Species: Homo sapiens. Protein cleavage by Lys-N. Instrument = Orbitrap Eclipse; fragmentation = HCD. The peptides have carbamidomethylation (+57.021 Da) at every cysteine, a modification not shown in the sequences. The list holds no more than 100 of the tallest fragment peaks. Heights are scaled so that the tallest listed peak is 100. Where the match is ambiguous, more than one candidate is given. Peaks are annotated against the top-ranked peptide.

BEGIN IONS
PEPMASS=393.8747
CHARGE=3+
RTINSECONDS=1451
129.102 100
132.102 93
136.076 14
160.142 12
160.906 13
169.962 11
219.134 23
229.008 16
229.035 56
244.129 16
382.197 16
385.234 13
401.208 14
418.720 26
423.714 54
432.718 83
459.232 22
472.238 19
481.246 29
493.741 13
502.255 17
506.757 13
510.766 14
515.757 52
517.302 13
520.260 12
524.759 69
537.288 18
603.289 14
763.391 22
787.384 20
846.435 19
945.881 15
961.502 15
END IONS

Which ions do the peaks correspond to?
y1+	132.102
y2+	219.134
b2+	244.129
b6++	382.197
b7-H2O++	423.714
b7++	432.718
b8-H2O++	472.238
b8++	481.246
b9-H2O++	515.757
b4-NH3+	520.260
b9++	524.759
b4+	537.288
b6+	763.391
b7-H2O+	846.435
b8+	961.502

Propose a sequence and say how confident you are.
KDHRPETPSI
Probability: 0.99
Alternatives: none close